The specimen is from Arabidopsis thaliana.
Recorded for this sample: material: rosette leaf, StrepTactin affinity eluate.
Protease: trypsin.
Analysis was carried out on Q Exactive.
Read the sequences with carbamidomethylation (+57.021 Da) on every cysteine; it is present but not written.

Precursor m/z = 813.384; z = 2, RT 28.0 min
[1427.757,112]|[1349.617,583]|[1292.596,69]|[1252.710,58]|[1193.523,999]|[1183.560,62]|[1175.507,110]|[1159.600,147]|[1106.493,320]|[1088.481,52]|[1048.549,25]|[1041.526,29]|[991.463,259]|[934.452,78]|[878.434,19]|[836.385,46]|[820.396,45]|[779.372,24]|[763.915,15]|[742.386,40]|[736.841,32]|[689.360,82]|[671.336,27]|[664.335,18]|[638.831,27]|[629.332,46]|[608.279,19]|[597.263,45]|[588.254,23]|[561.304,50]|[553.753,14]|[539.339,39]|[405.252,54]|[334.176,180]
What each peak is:
mz,ion
561.30,y5
689.36,y6
820.40,y7
934.45,y8
991.46,y9
1106.49,y10
553.75,y10 2+
1193.52,y11
597.26,y11 2+
1292.60,y12
1349.62,y13
334.18,b3
671.34,y6-H2O
1088.48,y10-H2O
1175.51,y11-H2O
588.25,y11-H2O 2+
Rank 1: YLGVSN[Deamidated]GNMQEGSLR
Confidence in the match: 99%
Alternatives: none found
Bond coverage: 9 of 14
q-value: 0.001
Taxon: Arabidopsis thaliana
Measured neutral mass: 1624.753 Da
Order taken from the database: Y1-L2, E11-R15